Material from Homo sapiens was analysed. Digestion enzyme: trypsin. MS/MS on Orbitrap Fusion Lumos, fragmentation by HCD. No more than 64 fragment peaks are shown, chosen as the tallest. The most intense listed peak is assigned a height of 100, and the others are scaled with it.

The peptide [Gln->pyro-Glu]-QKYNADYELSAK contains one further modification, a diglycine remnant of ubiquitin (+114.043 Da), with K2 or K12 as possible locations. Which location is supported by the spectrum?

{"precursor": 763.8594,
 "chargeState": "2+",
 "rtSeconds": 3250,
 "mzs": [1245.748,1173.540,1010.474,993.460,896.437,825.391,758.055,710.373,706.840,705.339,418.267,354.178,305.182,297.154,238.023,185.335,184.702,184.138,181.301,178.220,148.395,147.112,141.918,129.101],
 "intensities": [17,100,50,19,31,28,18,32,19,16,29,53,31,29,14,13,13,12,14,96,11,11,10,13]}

Take b2 at 354.178, y6 at 710.373 and y10 at 1173.540: this evidence fits K2 and not K12. The position is K2, as in [Gln->pyro-Glu]-QK[GG]YNADYELSAK.

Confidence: 0.99
Peak identities:
147.112: y1
305.182: y3
418.267: y4
710.373: y6
825.391: y7
896.437: y8
1010.474: y9
1173.540: y10
354.178: b2
129.101: y1-H2O
993.460: y9-NH3